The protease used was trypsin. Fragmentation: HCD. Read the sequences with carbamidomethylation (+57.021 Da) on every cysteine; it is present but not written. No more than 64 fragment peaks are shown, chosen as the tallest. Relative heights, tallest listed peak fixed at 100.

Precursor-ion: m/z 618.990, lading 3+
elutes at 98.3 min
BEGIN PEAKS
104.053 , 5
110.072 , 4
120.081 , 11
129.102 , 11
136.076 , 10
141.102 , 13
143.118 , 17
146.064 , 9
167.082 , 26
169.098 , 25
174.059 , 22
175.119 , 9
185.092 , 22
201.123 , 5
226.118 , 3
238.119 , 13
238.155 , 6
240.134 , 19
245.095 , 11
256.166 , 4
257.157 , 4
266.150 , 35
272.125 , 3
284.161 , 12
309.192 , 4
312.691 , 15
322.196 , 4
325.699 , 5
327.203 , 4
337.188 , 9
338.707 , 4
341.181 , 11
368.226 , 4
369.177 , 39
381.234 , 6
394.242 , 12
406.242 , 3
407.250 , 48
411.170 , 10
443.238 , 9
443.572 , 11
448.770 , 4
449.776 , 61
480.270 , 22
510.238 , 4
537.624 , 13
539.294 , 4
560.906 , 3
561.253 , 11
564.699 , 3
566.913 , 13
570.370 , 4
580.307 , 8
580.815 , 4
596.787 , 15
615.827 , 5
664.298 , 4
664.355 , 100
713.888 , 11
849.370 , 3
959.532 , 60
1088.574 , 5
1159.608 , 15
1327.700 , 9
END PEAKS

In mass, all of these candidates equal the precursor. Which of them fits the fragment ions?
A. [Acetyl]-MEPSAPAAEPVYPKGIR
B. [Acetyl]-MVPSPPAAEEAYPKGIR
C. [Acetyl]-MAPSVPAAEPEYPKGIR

[Acetyl]-MAPSVPAAEPEYPKGIR, option C.

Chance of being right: 0.90
Peak labels:
104.053	M immonium
136.076	Y immonium
146.064	a1
174.059	b1
175.119	y1
240.134	internal PAA
245.095	b2
266.150	internal PSV-H2O
272.125	internal AAE
284.161	internal PSV
369.177	internal PAAE
411.170	b4-H2O
480.270	y8++
510.238	b5-H2O
537.624	y15+++
570.370	y5
580.307	y10++
615.827	y11++
664.355	y12++
713.888	y13++
959.532	y8
1088.574	y9
1159.608	y10
1327.700	y12